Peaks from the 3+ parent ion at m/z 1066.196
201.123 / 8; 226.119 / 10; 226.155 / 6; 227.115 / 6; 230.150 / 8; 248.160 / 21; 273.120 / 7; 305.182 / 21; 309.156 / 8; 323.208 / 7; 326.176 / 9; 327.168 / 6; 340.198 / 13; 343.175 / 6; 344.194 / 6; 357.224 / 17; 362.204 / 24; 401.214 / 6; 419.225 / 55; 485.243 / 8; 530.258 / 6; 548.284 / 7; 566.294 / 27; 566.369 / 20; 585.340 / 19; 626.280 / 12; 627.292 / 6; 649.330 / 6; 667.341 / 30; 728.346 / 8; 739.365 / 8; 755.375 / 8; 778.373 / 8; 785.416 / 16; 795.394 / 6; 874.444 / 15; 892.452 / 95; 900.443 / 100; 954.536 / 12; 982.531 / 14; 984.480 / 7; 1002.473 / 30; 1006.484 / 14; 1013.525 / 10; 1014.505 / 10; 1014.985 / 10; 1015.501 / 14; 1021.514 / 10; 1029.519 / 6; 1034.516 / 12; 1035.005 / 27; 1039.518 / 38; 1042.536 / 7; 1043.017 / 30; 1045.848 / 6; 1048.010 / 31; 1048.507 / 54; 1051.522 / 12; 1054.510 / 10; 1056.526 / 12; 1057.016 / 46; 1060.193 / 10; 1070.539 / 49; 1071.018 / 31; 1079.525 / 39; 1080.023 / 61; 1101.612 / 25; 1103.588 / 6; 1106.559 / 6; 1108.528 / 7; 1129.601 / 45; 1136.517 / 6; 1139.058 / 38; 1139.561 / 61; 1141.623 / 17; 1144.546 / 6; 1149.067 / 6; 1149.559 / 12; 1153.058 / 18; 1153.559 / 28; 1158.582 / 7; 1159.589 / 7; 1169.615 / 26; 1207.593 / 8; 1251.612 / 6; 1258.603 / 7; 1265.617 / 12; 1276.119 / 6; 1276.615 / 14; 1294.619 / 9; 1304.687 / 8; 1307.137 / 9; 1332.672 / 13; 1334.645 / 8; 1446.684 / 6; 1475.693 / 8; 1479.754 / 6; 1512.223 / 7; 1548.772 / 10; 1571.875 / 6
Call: ISRVEAEDLGVYFC[+57.0215]SQSTH[+57.0215]VPPTFGGGTK
Confidence in the match: 35%
Neutral mass: 3195.566 Da
Annotated peaks: 900.443 [b8] | 419.225 [y5] | 1070.539 [b10] | 667.341 [y7] | 566.294 [y6] | 1169.615 [b11] | 362.204 [y4] | 248.160 [y2] | 305.182 [y3] | 585.340 [b5] | 1141.623 [a11] | 357.224 [b3] | 785.416 [b7] | 1332.672 [b12] | 340.198 [b3-NH3] | 1265.617 [b22 2+] | 1013.525 [b9] | 1304.687 [a12] | 201.123 [b2] | 230.150 [y2-H2O] | 273.120 [internal GGGT] | 548.284 [y6-H2O] | 344.194 [y4-H2O] | 1446.684 [b26 2+] | 649.330 [y7-H2O] | 1479.754 [b13] | 401.214 [y5-H2O]

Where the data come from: The sample was digested using trypsin. Which instrument and fragmentation? Q Exactive and HCD.